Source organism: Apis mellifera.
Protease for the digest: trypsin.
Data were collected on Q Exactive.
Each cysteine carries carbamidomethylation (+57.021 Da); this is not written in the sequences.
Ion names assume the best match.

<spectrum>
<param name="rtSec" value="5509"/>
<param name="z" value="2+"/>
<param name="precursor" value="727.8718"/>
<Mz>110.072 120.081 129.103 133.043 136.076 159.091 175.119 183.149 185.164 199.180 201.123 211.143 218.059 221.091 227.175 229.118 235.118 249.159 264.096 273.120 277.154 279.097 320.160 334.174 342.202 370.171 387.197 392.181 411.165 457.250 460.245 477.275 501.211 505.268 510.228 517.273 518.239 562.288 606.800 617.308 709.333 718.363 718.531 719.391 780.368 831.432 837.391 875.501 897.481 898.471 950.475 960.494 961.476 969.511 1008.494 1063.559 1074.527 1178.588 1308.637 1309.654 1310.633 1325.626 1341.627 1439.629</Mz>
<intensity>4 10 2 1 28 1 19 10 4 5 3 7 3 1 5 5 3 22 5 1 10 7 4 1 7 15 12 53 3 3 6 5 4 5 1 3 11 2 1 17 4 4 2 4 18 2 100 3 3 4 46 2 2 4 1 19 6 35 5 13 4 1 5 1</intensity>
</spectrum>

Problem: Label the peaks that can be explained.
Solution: y7 837.39, b3 392.18, y8 950.48, y10 1178.59, immonium Y 136.08, a2 249.16, y9 1063.56, y1 175.12, y6 780.37, y5 617.31, y3-NH3 370.17, y3 387.20, y4 518.24, b2 277.15, YD internal 279.10, DLL internal 342.20, DL internal 229.12, b4 505.27, LL-CO internal 199.18, LL internal 227.18, y4-NH3 501.21, GYV internal 320.16, DL-CO internal 201.12, y2-NH3 273.12, GY internal 221.09, LGY internal 334.17

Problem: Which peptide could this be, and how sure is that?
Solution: LYDLLGYVMPDR (99%)

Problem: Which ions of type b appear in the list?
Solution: b2, b3 and b4.